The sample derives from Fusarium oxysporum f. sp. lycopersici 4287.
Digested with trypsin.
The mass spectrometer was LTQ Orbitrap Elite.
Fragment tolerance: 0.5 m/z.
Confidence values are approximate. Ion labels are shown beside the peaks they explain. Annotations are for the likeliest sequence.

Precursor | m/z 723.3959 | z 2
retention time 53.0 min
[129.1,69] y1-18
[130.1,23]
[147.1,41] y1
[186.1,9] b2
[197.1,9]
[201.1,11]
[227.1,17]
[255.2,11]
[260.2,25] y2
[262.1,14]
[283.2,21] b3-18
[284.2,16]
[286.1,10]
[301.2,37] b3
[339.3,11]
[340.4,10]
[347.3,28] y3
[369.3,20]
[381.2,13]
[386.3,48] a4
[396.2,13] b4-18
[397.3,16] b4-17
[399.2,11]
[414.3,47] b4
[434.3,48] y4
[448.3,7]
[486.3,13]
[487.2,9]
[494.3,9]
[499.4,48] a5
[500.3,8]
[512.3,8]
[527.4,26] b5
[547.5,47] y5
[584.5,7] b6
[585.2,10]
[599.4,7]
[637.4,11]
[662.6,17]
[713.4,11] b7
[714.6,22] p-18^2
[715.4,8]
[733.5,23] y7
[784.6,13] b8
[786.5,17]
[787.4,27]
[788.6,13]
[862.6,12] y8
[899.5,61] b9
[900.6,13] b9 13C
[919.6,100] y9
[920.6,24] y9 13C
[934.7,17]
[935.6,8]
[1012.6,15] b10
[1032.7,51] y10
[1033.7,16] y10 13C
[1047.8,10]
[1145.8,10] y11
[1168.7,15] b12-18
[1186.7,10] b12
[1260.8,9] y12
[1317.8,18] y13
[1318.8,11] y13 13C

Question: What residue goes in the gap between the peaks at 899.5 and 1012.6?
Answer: The interval measures 113.1 and matches leucine or isoleucine (L/I), residue mass 113.1.

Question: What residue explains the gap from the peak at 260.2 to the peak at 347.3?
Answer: The interval measures 87.1 and matches serine (S), residue mass 87.0.

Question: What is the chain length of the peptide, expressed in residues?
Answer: The peptide has 14 residues.

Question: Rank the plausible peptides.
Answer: KGDIIGEADISSLK [99%]

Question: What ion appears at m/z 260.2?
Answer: m/z 260.2 is assigned as y2, that is, the last 2 residues (LK), charge 1+.

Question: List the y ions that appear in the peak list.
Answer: y1, y2, y3, y4, y5, y7, y8, y9, y10, y11, y12 and y13.

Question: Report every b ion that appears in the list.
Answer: b2, b3, b4, b5, b6, b7, b8, b9, b10 and b12.